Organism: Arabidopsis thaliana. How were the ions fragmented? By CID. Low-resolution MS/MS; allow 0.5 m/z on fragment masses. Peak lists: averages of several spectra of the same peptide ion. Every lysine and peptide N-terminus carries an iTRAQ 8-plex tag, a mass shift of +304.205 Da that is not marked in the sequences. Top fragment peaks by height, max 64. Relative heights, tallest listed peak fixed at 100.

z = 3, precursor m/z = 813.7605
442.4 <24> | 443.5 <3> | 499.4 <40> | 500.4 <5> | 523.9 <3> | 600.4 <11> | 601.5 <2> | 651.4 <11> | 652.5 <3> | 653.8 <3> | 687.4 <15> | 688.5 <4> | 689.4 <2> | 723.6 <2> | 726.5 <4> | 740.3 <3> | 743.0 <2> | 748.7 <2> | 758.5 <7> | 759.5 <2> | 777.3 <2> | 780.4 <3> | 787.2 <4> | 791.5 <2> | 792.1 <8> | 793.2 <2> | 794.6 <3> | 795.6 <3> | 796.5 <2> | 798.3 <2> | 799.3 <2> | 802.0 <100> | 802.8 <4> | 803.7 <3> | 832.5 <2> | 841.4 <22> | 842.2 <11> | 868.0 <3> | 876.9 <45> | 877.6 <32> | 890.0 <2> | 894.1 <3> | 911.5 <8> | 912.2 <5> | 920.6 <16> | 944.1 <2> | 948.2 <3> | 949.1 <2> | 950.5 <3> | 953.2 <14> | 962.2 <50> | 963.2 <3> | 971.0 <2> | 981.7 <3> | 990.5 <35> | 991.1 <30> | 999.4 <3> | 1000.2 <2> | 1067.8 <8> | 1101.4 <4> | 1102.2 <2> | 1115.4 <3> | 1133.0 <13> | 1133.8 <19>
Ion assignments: 442.4 y4+, 499.4 y5+, 600.4 y6+, 687.4 y7+, 758.5 y8+, 651.4 y13++, 841.4 b13++, 876.9 b14++, 920.6 b15++, 1133.0 b20++, 962.2 b16-H2O++, 990.5 b17-H2O++, 1067.8 b19-H2O++, 443.5 y4+ isotope, 500.4 y5+ isotope, 601.5 y6+ isotope, 688.5 y7+ isotope, 759.5 y8+ isotope
Interpretation: TLSSWATSSVEEVASTGPGIR - 0.90
Elemental formula: C98[13C]7H171N28[15N]O37 | Monoisotopic mass: 2438.2596 Da | Cleavages seen: 7 of 20